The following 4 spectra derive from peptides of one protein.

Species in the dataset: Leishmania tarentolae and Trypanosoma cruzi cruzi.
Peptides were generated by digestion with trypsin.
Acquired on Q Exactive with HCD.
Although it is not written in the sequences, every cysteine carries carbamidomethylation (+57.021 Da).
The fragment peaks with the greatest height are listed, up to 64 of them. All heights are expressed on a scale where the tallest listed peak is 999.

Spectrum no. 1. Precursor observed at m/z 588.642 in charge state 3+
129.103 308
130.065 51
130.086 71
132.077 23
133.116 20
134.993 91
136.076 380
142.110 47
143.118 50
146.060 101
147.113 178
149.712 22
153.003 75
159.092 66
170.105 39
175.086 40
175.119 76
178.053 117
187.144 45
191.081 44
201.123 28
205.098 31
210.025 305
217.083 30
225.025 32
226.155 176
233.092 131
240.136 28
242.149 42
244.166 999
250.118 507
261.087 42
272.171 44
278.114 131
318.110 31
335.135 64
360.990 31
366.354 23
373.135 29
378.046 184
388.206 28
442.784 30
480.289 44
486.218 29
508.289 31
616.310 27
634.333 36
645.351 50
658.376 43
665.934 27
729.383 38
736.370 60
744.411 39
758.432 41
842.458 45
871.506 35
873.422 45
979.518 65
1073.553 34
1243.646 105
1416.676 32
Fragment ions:
- 147.113: y1 +K
- 244.166: y2 +P
- 729.383: y6
- 842.458: y7 +I
- 979.518: y8 +H
- 278.114: b2 +NY
- 335.135: b3 +G
- 129.103: y1-H2O
- 130.086: y1-NH3
- 226.155: y2-H2O
- 261.087: b2-NH3
- 318.110: b3-NH3
- 250.118: a2
- 201.123: internal LS
- 242.149: internal IQ
- 373.135: internal QED
- 388.206: internal LHH
- 486.218: internal IQED
- 136.076: Y immonium
Likeliest peptide: NYGLSLHHIIQEDPK (0.99)

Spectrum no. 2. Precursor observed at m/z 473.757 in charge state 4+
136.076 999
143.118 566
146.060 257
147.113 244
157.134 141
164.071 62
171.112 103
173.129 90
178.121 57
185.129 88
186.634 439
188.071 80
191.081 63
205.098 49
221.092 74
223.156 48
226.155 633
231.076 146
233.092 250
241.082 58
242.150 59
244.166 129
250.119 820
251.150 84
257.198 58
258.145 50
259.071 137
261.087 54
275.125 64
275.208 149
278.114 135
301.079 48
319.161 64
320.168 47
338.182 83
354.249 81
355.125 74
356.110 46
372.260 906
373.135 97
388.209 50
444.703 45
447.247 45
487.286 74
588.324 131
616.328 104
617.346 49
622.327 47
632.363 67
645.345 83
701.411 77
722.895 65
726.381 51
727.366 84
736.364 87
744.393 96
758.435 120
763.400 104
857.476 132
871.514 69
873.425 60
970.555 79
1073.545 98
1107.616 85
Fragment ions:
- 147.113: y1 +K
- 275.208: y2 +K
- 372.260: y3 +P
- 186.634: y3^2
- 487.286: y4 +D
- 616.328: y5 +E
- 744.393: y6 +Q
- 857.476: y7 +I
- 970.555: y8 +I
- 1107.616: y9 +H
- 722.895: y12^2 +SLH
- 278.114: b2 +NY
- 257.198: y2-H2O
- 354.249: y3-H2O
- 178.121: y3-NH3^2
- 726.381: y6-H2O
- 727.366: y6-NH3
- 261.087: b2-NH3
- 250.119: a2
- 143.118: internal GL-CO
- 171.112: internal GL
- 221.092: internal YG
- 223.156: internal LH-CO
- 226.155: internal PK
- 242.150: internal IQ
- 251.150: internal LH
- 258.145: internal GLS
- 275.125: internal HH
- 338.182: internal SLH
- 355.125: internal QED-H2O
- 373.135: internal QED
- 388.209: internal LHH
- 136.076: Y immonium
Likeliest peptide: NYGLSLHHIIQEDPKK (0.99)

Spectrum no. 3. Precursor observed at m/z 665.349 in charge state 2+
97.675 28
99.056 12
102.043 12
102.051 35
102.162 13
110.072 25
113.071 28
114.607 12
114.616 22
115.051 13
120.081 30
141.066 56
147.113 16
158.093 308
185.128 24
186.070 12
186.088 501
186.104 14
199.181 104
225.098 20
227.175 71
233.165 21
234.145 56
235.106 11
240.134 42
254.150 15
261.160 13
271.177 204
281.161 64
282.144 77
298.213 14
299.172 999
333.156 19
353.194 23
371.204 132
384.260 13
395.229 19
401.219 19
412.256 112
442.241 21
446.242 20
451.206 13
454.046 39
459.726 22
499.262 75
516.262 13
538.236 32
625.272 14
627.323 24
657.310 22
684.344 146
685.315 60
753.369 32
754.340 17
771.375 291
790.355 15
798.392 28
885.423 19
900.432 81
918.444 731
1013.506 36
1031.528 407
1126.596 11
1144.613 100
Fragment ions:
- 147.113: y1 +K
- 234.145: y2 +S
- 371.204: y3 +H
- 442.241: y4 +A
- 499.262: y5 +G
- 627.323: y6 +Q
- 684.344: y7 +G
- 771.375: y8 +S
- 918.444: y9 +F
- 459.726: y9^2
- 1031.528: y10 +I
- 516.262: y10^2
- 1144.613: y11 +L
- 186.088: b2 +NA
- 299.172: b3 +L
- 412.256: b4 +I
- 353.194: y3-H2O
- 753.369: y8-H2O
- 900.432: y9-H2O
- 1126.596: y11-H2O
- 281.161: b3-H2O
- 282.144: b3-NH3
- 395.229: b4-NH3
- 158.093: a2
- 271.177: a3
- 384.260: a4
- 185.128: internal AL
- 199.181: internal LI-CO
- 225.098: internal HS
- 227.175: internal LI
- 233.165: internal IF-CO
- 235.106: internal FS
- 261.160: internal IF
- 298.213: internal ALI
- 110.072: H immonium
- 120.081: F immonium
Likeliest peptide: NALIFSGQGAHSK (0.99)

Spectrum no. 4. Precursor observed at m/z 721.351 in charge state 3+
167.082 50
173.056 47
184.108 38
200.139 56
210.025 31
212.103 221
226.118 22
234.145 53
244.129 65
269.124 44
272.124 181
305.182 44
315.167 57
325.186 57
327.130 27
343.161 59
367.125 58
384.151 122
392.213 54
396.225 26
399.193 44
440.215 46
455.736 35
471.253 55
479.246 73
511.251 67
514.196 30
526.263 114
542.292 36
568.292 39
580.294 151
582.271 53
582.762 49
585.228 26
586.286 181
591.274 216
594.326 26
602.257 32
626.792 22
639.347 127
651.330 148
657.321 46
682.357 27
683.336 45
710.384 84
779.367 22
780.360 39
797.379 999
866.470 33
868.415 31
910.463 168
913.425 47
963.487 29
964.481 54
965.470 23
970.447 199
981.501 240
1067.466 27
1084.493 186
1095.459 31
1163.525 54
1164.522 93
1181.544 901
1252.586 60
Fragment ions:
- 234.145: y2 +SK
- 305.182: y3 +A
- 392.213: y4 +S
- 479.246: y5 +S
- 580.294: y6 +T
- 651.330: y7 +A
- 913.425: y9 +DF
- 970.447: y10 +G
- 1084.493: y11 +N
- 1181.544: y12 +P
- 591.274: y12^2
- 1252.586: y13 +A
- 626.792: y13^2
- 173.056: b2 +DG
- 272.124: b3 +V
- 343.161: b4 +A
- 471.253: b5 +K
- 586.286: b6 +D
- 683.336: b7 +P
- 797.379: b8 +N
- 399.193: b8^2
- 910.463: b9 +I
- 455.736: b9^2
- 981.501: b10 +A
- 1067.466: y11-NH3
- 1163.525: y12-H2O
- 1164.522: y12-NH3
- 582.271: y12-H2O^2
- 582.762: y12-NH3^2
- 779.367: b8-H2O
- 780.360: b8-NH3
- 963.487: b10-H2O
- 964.481: b10-NH3
- 244.129: a3
- 315.167: a4
- 184.108: internal PN-CO
- 200.139: internal AK
- 212.103: internal PN
- 269.124: internal PNG
- 325.186: internal PNI
- 327.130: internal DPN
- 384.151: internal PNGD
- 396.225: internal PNIA
- 440.215: internal DPNI
- 602.257: internal PNGDFA
Likeliest peptide: DGVAKDPNIAPNGDFATSSASK (0.99)

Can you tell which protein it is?
[acyl-carrier-protein] S-malonyltransferase (LtaPh_3535100, A0A640KTC9, Leishmania tarentolae).

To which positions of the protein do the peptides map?
NALIFSGQGAHSK (3-15), NYGLSLHHIIQEDPK (41-55), NYGLSLHHIIQEDPKK (41-56), DGVAKDPNIAPNGDFATSSASK (278-299).

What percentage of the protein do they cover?
Coverage 10% (51/532 residues).